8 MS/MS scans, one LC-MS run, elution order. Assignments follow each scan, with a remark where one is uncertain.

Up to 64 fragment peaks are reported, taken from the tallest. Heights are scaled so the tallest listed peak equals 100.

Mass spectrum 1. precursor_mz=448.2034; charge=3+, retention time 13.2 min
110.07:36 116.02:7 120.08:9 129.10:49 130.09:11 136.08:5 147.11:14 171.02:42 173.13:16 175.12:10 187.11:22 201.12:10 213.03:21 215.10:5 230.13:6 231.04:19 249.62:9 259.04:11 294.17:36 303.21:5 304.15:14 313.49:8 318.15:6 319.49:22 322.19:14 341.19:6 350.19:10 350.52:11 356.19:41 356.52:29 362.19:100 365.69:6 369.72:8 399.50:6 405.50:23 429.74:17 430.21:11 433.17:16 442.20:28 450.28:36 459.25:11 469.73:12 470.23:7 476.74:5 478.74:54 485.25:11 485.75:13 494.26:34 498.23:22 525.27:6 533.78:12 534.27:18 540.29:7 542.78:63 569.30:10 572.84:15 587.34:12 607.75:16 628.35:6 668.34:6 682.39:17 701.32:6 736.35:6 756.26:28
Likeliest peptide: C(pyrocam)DPERDHFRK (prob. 75%); something else (prob. 25%)
Fragment annotation: y1 (147.11); y2 (303.21); y3 (450.28); y4 (587.34); y4^2 (294.17); y6^2 (429.74); y7^2 (494.26); y8^2 (542.78); y8^3 (362.19); b2 (259.04); b6 (756.26); y1-H2O (129.10); y1-NH3 (130.09); y7-H2O^2 (485.25); y7-NH3^2 (485.75); y8-H2O^2 (533.78); y8-NH3^2 (534.27); a1 (116.02); a2 (231.04); precursor-H2O^3 (442.20); int DPER (498.23); imm. H (110.07); imm. F (120.08)

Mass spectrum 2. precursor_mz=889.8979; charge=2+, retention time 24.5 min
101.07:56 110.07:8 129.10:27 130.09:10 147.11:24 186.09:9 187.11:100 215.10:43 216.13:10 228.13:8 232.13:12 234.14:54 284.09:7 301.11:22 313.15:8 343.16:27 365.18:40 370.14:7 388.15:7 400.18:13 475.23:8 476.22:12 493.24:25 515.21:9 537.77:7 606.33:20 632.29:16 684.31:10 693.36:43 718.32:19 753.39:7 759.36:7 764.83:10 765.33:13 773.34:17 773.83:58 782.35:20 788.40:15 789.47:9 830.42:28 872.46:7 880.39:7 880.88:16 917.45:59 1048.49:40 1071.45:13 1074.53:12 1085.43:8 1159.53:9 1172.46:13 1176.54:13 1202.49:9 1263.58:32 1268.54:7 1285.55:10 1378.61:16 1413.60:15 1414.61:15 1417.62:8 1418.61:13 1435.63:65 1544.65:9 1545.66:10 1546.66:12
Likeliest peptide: DVQGDSQMSHSLQMSK selected as M+1 (prob. 99%)
Modifications: none
Fragment annotation: y1 (147.11); y2 (234.14); y3 (365.18); y4 (493.24); y5 (606.33); y6 (693.36); y7 (830.42); y8 (917.45); y9 (1048.49); y10 (1176.54); y11 (1263.58); y11^2 (632.29); y12 (1378.61); y13 (1435.63); y13^2 (718.32); y14^2 (782.35); b2 (215.10); b3 (343.16); b4 (400.18); b5 (515.21); b10 (1085.43); b11 (1172.46); b12 (1285.55); b13 (1413.60); b14 (1544.65); y1-H2O (129.10); y1-NH3 (130.09); y2-H2O (216.13); y4-H2O (475.23); y4-NH3 (476.22); y10-NH3 (1159.53); y13-H2O (1417.62); y13-NH3 (1418.61); y14-NH3 (1546.66); y14-H2O^2 (773.34); y14-NH3^2 (773.83); a2 (187.11); precursor-H2O^2 (880.39); precursor-NH3^2 (880.88); int QG (186.09); int VQ (228.13); int QGD (301.11); int QGDS (388.15); imm. Q (101.07); imm. H (110.07); b13+i (1414.61); b14+i (1545.66)

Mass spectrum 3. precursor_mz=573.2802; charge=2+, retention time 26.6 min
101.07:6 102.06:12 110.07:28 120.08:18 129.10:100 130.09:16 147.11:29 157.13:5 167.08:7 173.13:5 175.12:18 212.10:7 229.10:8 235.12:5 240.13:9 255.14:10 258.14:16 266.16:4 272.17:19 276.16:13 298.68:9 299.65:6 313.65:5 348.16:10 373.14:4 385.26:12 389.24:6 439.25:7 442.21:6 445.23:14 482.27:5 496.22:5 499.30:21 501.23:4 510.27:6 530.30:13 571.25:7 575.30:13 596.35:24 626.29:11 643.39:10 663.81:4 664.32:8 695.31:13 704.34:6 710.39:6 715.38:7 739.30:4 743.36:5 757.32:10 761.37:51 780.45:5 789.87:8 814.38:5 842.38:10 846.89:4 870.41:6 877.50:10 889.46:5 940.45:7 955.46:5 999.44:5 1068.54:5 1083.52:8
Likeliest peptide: C(pyrocam)LKGEGEIEK (prob. 75%); something else (prob. 25%)
Fragment annotation: y1 (147.11); y2 (276.16); y3 (389.24); y5 (575.30); y6 (704.34); y7 (761.37); y8 (889.46); y8^2 (445.23); b4 (442.21); b5 (571.25); b7 (757.32); b8 (870.41); b9 (999.44); y1-H2O (129.10); y1-NH3 (130.09); y2-H2O (258.14); y7-H2O (743.36); b7-H2O (739.30); a2 (229.10); int GEGE (373.14); imm. E (102.06)

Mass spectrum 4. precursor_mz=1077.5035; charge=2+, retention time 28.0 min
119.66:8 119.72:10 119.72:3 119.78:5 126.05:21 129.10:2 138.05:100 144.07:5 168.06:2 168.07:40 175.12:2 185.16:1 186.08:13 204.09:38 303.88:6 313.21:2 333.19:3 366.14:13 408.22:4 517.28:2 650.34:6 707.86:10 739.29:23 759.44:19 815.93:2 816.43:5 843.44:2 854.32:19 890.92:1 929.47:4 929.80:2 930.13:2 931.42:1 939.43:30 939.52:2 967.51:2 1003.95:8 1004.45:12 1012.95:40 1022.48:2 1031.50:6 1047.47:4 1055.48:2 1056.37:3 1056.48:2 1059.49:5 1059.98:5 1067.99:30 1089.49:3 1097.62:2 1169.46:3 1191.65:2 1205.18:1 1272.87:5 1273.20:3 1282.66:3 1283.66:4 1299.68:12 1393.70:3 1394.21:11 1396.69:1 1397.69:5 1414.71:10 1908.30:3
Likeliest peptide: RREAVC(cam)IVLSDDTC(cam)SDEK selected as M+1 (prob. 90%)
Modifications: carbamidomethylation on C6 and carbamidomethylation on C14
Fragment annotation: y6 (739.29); y7 (854.32); y9 (1056.37); y10 (1169.46); b2 (313.21); b9 (1097.62); b11 (1299.68); b11^2 (650.34); b12 (1414.71); b12^2 (707.86); b16^2 (939.43); b17^2 (1003.95); y1-H2O (129.10); b8-NH3 (967.51); b11-NH3 (1282.66); b12-H2O (1396.69); b12-NH3 (1397.69); precursor-H2O^2 (1067.99); b17^2+i (1004.45); b11-NH3+i (1283.66)

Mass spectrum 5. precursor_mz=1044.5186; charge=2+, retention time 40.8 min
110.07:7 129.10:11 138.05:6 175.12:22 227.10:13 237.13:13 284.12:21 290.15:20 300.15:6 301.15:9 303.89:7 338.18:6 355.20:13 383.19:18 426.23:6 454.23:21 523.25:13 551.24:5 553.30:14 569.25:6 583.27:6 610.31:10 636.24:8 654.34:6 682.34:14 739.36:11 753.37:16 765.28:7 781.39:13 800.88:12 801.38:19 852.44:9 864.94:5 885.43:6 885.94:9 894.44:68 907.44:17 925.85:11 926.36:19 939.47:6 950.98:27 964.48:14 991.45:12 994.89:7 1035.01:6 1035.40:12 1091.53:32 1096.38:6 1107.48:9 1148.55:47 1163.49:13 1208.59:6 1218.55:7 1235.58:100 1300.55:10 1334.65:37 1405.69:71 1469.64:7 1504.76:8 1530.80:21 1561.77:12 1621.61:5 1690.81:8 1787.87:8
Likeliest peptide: ADLPEGVAVSGPSPAEFC(cam)RK selected as M+1 (prob. 99%)
Modifications: carbamidomethylation on C18
Fragment annotation: y4 (610.31); y5 (739.36); y7 (907.44); y9 (1091.53); y10 (1148.55); y11 (1235.58); y12 (1334.65); y13 (1405.69); y14 (1504.76); y15 (1561.77); y15^2 (781.39); y16 (1690.81); y17 (1787.87); y17^2 (894.44); y18^2 (950.98); b3 (300.15); b6 (583.27); b7 (682.34); b8 (753.37); b9 (852.44); b10 (939.47); y1-H2O (129.10); y11-NH3 (1218.55); y17-H2O^2 (885.43); a7 (654.34); precursor-H2O^2 (1035.01); int PE (227.10); int PEG (284.12); int PEGV (383.19); int PEGVA (454.23); int PEGVAV (553.30); y17-H2O^2+i (885.94)

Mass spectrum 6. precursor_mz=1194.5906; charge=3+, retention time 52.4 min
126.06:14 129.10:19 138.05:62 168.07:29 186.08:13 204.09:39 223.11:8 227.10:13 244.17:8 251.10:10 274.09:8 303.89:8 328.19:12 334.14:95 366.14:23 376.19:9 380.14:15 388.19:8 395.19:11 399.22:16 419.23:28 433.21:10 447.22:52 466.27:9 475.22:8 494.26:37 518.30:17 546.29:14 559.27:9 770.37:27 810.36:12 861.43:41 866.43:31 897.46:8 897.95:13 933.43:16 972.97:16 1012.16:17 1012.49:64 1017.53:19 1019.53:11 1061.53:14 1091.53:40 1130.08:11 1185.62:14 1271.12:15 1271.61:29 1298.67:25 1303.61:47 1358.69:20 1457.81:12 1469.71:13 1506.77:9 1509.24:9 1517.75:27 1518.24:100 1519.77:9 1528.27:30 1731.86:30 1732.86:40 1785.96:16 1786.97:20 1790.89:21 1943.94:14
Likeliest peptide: AFDLVPPEAVPEQKDPDPEFPTVKYPNPEEGK selected as M+2 (prob. 80%); AFDLVPPEAVPEQ(deam)KDPDPEFPTVKYPNPEEGK selected as M+1 (prob. 10%)
Fragment annotation, assuming the first: y5 (559.27); y7 (770.37); y8 (933.43); y9 (1061.53); y12 (1358.69); y15 (1731.86); y15^2 (866.43); y17 (1943.94); y22^2 (1271.12); y27^2 (1517.75); b3 (334.14); b4 (447.22); b5 (546.29); y1-H2O (129.10); y27-NH3^2 (1509.24); a4 (419.23); a5 (518.30); int DLV (328.19); int FDL (376.19); int PPEA (395.19); int PPEAV (494.26); y22^2+i (1271.61); y27^2+i (1518.24); y15+i (1732.86)

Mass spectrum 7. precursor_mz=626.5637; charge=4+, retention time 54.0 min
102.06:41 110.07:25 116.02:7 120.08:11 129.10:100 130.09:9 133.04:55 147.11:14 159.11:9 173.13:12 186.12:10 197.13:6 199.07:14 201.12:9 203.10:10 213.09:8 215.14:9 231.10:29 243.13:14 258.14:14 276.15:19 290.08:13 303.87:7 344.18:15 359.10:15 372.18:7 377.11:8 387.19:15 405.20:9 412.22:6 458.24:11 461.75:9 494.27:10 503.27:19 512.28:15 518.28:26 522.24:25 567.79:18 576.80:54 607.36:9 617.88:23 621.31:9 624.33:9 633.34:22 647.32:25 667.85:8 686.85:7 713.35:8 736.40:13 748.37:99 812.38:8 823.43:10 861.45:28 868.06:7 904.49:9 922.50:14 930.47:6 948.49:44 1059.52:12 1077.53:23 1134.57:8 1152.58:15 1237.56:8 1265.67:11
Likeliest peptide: HKEVLESVTELC(cam)ESLTELEEK selected as M+1 (prob. 99%)
Modifications: carbamidomethylation on C12
Fragment annotation: y1 (147.11); y2 (276.15); y3 (405.20); y3^2 (203.10); y4 (518.28); y5 (647.32); y6 (748.37); y7 (861.45); y8 (948.49); y9 (1077.53); y10 (1237.56); b4 (494.27); b5 (607.36); b6 (736.40); b7 (823.43); b7^2 (412.22); b8 (922.50); b8^2 (461.75); b9^2 (512.28); b10 (1152.58); b10^2 (576.80); b11 (1265.67); b11^2 (633.34); b12^2 (713.35); y1-H2O (129.10); y1-NH3 (130.09); y2-H2O (258.14); y3-H2O (387.19); y8-H2O (930.47); y9-H2O (1059.52); b8-H2O (904.49); b9-H2O^2 (503.27); b10-H2O (1134.57); b10-H2O^2 (567.79); b11-H2O^2 (624.33); int VT-CO (173.13); int LT-H2O (197.13); int VT (201.12); int TE-H2O (213.09); int LT (215.14); int TE (231.10); int LE (243.13); int C(cam)E (290.08); int TEL (344.18); int C(cam)ES-H2O (359.10); int ELE (372.18); int C(cam)ES (377.11); imm. E (102.06); imm. H (110.07); imm. C(cam) (133.04)

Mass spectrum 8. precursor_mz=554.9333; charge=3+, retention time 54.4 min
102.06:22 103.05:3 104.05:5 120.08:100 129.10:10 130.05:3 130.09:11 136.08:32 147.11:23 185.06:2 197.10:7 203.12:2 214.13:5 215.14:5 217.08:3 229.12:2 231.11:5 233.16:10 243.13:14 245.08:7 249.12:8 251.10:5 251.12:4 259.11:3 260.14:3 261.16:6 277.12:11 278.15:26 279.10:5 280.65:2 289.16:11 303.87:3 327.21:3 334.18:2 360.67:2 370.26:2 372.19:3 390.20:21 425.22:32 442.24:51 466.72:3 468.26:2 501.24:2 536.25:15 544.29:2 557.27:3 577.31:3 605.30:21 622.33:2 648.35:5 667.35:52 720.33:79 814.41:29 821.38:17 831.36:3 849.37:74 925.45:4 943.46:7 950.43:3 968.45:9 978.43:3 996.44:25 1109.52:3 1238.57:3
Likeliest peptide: GRIDYDEFLEFMK (prob. 99%)
Modifications: none; Precursor mass error: +1.3 ppm
Fragment annotation: y1 (147.11); y2 (278.15); y3 (425.22); y5 (667.35); y5^2 (334.18); y6 (814.41); y7 (943.46); b2 (214.13); b3 (327.21); b4 (442.24); b5 (605.30); b6 (720.33); b6^2 (360.67); b7 (849.37); b8 (996.44); b9 (1109.52); b10 (1238.57); y1-H2O (129.10); y1-NH3 (130.09); y2-H2O (260.14); y4-H2O (536.25); y7-H2O (925.45); b2-NH3 (197.10); b7-H2O (831.36); b8-H2O (978.43); a5 (577.31); a7 (821.38); a8 (968.45); int LE-CO (215.14); int DE-CO (217.08); int ID (229.12); int FL-CO (233.16); int LE (243.13); int DE (245.08); int EF-CO (249.12); int DY-CO (251.10); int EF-H2O (259.11); int FL (261.16); int EF (277.12); int DY (279.10); int EFL-H2O (372.19); int EFL (390.20); imm. E (102.06); imm. M (104.05); imm. F (120.08); imm. Y (136.08)

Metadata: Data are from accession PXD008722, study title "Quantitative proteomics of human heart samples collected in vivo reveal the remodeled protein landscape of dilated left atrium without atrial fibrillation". The origin of the sample is Homo sapiens. Recorded for this sample: material: right atrium biopsy; clinical group: mitral valve regurgitation; fraction: 10. Protein cleavage by trypsin. The spectra come from Q Exactive, and fragmentation was by HCD.